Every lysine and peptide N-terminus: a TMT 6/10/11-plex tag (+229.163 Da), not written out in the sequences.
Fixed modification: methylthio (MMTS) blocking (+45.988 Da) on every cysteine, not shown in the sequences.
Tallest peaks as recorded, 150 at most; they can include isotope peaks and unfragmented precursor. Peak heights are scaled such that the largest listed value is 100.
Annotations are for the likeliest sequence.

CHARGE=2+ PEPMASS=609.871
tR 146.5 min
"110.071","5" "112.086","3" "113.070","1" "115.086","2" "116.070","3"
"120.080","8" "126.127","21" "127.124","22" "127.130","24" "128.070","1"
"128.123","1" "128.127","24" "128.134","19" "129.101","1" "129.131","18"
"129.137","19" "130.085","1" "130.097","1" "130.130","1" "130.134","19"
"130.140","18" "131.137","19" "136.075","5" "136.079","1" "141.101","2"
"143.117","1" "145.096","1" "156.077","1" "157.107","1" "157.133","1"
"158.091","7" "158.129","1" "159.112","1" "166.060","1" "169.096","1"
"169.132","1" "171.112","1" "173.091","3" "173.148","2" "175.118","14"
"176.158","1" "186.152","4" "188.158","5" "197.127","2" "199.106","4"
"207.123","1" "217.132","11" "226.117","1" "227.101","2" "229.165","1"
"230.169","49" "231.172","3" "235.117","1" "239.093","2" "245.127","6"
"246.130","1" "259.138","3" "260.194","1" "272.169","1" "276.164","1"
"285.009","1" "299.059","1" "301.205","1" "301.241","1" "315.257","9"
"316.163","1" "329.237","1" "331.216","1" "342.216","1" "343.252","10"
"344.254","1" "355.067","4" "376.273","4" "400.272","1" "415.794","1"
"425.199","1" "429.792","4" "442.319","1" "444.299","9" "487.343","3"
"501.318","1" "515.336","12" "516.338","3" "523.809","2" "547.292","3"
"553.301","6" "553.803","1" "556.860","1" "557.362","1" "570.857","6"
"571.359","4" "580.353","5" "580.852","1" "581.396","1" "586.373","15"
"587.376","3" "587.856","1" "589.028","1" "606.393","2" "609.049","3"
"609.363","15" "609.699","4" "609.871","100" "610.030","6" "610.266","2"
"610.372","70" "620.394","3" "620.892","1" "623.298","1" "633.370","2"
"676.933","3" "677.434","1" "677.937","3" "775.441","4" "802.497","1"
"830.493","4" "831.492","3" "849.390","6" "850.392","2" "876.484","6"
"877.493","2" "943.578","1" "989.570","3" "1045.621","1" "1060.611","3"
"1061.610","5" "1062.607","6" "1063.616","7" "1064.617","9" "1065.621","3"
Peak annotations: y1 175.118, y2 276.164, y5 633.370, y7 775.441, y8 876.484, b1 343.252, b2 444.299, b3 515.336, b4 586.373, b6 830.493, b7 943.578, y1-18 157.107, y1-17 158.091, y2-17 259.138, a1 315.257, a3 487.343, a6 802.497, prec^2+ 609.871, int APF 316.163, Imm-R-17 112.086, Imm-F 120.080, tag ion 230.169, reporter ion 126.127, reporter ion 127.124, reporter ion 127.130, reporter ion 128.123, reporter ion 128.127, reporter ion 128.134, reporter ion 129.131, reporter ion 129.137, reporter ion 130.130, reporter ion 130.134, reporter ion 130.140, reporter ion 131.137, tag ion isotope 231.172, b1 isotope 344.254, b3 isotope 516.338, b4 isotope 587.376, prec^2+ isotope 610.372, b6 isotope 831.492, y8 isotope 877.493
Sequence: LTAAPFITR 0.99
Molecular formula: C54[13C]4H96N13[15N]O14
Calculated mass: 1217.7335 Da
Matched intensity: 71%
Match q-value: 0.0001

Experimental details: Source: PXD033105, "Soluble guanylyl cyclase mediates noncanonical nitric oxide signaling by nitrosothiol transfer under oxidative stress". The study's record names Mus musculus and Rattus norvegicus. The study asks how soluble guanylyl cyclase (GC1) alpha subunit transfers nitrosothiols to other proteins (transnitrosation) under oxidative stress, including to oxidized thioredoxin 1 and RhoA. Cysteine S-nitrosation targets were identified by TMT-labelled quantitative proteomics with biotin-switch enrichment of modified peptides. Digest: trypsin. Measurements were performed with Q Exactive HF as the instrument.